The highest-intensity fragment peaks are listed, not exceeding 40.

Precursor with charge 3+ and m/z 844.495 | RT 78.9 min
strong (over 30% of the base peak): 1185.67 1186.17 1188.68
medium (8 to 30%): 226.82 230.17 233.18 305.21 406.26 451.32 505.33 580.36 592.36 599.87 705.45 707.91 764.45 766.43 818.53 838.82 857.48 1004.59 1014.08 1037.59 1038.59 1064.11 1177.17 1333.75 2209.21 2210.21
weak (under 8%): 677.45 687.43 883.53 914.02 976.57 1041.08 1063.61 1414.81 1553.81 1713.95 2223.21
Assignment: [TMTpro]-TVSLLGEITDK[TMTpro]GEEK[TMTpro] 0.99
Bonds covered: 11 of 14; From protein: SohB protein, peptidase U7 family (sohB, Q6ML34); Location: 221-235
Identified fragments:
y5++	599.87
b4	705.45
b5	818.53
b1	406.26
y4	766.43
b3	592.36
b7	1004.59
y1	451.32
b2	505.33
b10	1333.75
tag ion	305.21
prec-NH3+++	838.82
y10++	857.48
y2	580.36
y8++	764.45
y7++	707.91
y14++ isotope	1064.11
y13++	1014.08
b11++	883.53
y11++	914.02
b14++	1041.08
y7	1414.81
y10	1713.95
a4	677.45
b13++	976.57
y14++	1063.61
b4-H2O	687.43

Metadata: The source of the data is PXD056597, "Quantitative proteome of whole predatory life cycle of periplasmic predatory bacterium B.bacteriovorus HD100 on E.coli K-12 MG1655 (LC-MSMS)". This sample is of Bdellovibrio bacteriovorus HD100 origin. Experimental condition: strain: HD100 and K-12 MG1655; material: cell pellet; genotype: wild type; medium: Ca/HEPES buffer. The peptides result from digestion with trypsin. MS instrument: Orbitrap Fusion Lumos.